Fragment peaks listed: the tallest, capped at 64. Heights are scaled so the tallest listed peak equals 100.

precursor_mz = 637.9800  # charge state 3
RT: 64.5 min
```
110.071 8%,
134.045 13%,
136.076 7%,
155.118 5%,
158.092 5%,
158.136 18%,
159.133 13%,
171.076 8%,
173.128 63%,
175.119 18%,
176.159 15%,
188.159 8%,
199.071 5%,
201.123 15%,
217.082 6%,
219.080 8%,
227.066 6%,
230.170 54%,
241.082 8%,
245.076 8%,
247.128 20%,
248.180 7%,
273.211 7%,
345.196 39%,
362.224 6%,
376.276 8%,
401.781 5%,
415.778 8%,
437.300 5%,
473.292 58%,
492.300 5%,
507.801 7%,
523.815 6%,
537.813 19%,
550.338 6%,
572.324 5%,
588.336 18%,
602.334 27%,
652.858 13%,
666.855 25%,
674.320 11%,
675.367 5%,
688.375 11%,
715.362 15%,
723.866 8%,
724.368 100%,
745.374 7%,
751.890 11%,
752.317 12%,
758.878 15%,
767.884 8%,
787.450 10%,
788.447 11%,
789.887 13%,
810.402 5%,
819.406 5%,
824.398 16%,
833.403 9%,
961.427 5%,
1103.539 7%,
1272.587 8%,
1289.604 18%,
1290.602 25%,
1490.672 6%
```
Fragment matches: y1 +D (134.045), y2 +L (247.128), b2 +DK(+229.16) (473.292), b3 2+ +K(+229.16) (415.778), b5 2+ +DE (537.813), b6 2+ +E (602.334), b7 2+ +E (666.855), b8 2+ +D (724.368), b9 2+ +M (789.887), b10 2+ +S (833.403), b8-H2O 2+ (715.362), b10-H2O 2+ (824.398), intact tag (230.170)
Best hit: DK(+229.16)K(+229.16)DEEEDMSLD (99%)
Modifications: a TMT 6/10/11-plex tag on K2 and a TMT 6/10/11-plex tag on K3
Calculated mass: 1910.9185 Da
Precursor error: -0.2 ppm
From protein: Proteasomal ubiquitin receptor ADRM1 (ADRM1, Q16186)
Position in protein: 396-407
Species: Homo sapiens
Precursor neutral mass: 1910.918 Da

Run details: Derived from Homo sapiens. Conditions of this sample: strain: KKU-100; material: biliary tract cancer cells; extract: whole proteome. enzyme=trypsin. The measurements were made on Q Exactive.